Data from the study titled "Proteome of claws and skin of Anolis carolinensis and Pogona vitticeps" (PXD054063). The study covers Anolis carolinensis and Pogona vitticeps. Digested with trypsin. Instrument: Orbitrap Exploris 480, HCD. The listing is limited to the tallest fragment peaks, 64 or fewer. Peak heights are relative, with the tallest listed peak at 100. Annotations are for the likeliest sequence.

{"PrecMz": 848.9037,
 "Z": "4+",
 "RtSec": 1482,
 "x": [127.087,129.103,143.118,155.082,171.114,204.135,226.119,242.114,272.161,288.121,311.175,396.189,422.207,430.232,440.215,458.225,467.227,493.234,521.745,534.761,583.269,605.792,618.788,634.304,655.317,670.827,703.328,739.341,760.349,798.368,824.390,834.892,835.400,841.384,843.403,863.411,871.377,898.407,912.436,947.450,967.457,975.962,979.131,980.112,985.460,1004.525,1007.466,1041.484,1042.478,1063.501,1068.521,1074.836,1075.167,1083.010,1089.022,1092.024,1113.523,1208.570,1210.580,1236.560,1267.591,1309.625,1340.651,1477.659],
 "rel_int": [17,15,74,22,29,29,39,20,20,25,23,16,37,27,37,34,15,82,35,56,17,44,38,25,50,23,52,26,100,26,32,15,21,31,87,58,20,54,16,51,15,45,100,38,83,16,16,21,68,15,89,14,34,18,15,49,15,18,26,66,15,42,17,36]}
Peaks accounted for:
127.087 int PG-CO
129.103 y1-H2O+
143.118 a2+
155.082 int PG
171.114 b2+
204.135 y2+
226.119 int PQ
242.114 int GPS
272.161 b3+
288.121 int TGE
311.175 b4-H2O+
430.232 a5+
440.215 b5-H2O+
458.225 b5+
467.227 int PQGPS
493.234 y10++
521.745 y11++
605.792 y13++
634.304 y14++
703.328 y7+
760.349 y8+
798.368 y18++
871.377 y9-NH3+
947.450 b21-NH3++
967.457 y10-H2O+
975.962 b22-NH3++
979.131 y33+++
985.460 y10+
1042.478 y11+
1063.501 b24++
1074.836 y36+++
1075.167 y36+++ isotope
1083.010 b25-H2O++
1092.024 b25++
1113.523 y12+
1210.580 y13+
1267.591 y14+
Putative peptide: GLTGEPGPAGSKGETGSKGEP(+15.99)GSAGPAGPQGPSGEEGK, speculative / GLTGEP(+15.99)GPAGSKGETGSKGEPGSAGPAGPQGPSGEEGK, speculative